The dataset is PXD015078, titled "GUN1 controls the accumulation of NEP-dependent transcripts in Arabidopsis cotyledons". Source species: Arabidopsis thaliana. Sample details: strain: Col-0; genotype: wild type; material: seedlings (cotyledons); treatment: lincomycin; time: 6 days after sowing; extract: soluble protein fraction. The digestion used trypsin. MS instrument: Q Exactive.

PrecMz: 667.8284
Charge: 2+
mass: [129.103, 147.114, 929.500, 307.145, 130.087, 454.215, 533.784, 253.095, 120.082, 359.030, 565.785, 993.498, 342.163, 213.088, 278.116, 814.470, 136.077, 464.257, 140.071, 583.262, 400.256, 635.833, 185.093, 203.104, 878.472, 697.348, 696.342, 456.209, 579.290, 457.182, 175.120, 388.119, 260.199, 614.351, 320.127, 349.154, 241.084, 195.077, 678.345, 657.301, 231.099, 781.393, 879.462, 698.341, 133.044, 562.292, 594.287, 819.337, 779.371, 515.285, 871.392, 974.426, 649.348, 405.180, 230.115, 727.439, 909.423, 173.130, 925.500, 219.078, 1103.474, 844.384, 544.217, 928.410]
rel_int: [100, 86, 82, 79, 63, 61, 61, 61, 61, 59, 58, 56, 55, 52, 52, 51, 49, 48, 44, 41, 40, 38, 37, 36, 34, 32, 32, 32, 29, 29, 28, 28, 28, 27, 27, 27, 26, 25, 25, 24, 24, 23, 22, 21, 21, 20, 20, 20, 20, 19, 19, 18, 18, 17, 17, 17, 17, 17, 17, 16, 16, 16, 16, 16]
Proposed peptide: FGHDSLVDGM[+15.9949]LK (0.99)
PTMs: oxidation on M10
Formula: C58H91N15O19S
Monoisotopic mass: 1333.6336 Da
Error: +6.4 ppm
Cleavages seen: 11 of 11
Observed mass: 1333.642 Da
Peak assignments: y1 = 147.114, y2 = 260.199, y4 = 464.257, y5 = 579.290, y6 = 678.345, y8 = 878.472, y9 = 993.498, y10^2+ = 565.785, y11^2+ = 594.287, b4 = 457.182, b5 = 544.217, b6 = 657.301, b8 = 871.392, b9 = 928.410, y1-H2O = 129.103, y1-NH3 = 130.087, y4-CH4SO = 400.256, y5-CH4SO = 515.285, y6-CH4SO = 614.351, y7-CH4SO = 727.439, y8-CH4SO = 814.470, y9-CH4SO = 929.500, y10-CH4SO^2+ = 533.784, y11-CH4SO^2+ = 562.292, imm F = 120.082